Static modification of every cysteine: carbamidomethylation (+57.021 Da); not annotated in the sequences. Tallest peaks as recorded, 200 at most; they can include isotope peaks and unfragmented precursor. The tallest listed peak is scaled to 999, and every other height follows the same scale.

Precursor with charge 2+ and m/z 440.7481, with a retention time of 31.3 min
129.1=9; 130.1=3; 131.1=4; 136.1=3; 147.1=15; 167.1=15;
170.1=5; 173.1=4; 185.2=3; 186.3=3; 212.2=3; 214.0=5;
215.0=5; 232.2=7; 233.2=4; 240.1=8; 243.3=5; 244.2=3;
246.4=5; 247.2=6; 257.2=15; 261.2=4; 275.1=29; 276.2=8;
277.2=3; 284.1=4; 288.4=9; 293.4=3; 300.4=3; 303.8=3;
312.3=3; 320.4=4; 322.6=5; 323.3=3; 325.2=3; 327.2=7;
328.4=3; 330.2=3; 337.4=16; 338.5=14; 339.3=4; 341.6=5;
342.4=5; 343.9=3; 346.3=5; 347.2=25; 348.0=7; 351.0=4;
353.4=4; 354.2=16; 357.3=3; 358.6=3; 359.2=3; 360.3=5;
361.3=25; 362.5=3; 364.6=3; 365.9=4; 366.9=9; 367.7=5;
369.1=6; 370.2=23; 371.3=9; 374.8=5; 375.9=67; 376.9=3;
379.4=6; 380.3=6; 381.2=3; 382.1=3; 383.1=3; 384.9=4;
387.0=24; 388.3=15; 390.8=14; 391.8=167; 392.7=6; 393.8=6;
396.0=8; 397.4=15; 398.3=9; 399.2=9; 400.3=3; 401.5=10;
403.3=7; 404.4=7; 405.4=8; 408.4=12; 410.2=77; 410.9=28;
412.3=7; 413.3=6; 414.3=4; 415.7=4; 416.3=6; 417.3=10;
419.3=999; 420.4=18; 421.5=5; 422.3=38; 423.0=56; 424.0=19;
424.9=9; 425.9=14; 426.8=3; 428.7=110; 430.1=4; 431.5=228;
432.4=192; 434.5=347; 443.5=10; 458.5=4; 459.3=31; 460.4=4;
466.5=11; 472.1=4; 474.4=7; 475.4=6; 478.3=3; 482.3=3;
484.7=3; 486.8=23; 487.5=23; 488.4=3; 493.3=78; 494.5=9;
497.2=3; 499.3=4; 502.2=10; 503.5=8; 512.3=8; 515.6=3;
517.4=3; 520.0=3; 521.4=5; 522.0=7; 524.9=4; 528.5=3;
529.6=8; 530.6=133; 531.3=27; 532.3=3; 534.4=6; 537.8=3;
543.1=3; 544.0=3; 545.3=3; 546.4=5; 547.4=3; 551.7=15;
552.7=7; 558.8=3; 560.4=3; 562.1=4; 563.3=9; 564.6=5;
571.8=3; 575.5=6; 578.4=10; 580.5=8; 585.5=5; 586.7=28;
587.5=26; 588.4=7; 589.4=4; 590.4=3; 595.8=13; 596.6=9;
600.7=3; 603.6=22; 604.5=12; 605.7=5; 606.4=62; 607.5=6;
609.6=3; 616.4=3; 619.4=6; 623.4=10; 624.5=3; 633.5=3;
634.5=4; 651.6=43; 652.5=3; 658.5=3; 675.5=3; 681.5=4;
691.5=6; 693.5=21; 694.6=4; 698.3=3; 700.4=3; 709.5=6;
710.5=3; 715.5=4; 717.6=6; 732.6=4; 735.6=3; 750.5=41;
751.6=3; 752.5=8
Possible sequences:
  (+43.01)-SGSLAFKK (0.85)
Molecular formula: C39H65N11O12
Theoretical neutral mass: 879.4814 Da
Precursor mass error: +0.3 ppm
Backbone bonds with an ion: 5 of 7
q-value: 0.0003
From protein: Chaperone protein HtpG (htpG, P46208)
Taxon: Bacillus subtilis
Observed mass: 879.482 Da
Order taken from the database: F6-K8
What each peak is: 275.1 is b3 | 347.2 is y6++ | 370.2 is b4-H2O | 375.9 is y7++ | 422.3 is y3 | 431.5 is prec-H2O++ | 459.3 is b5 | 460.4 is b5 isotope | 493.3 is y4 | 494.5 is y4 isotope | 693.5 is y6 | 694.6 is y6 isotope | 750.5 is y7 | 751.6 is y7 isotope

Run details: Biological source: Bacillus subtilis subsp. subtilis str. 168. Sample conditions: strain: 168 trp+; material: cells; extract: Lys-C digest; method: LTQ Orbitrap Elite, CID. Ion dissociation was performed by CID. The fragment scans are low resolution (about ±0.5 m/z).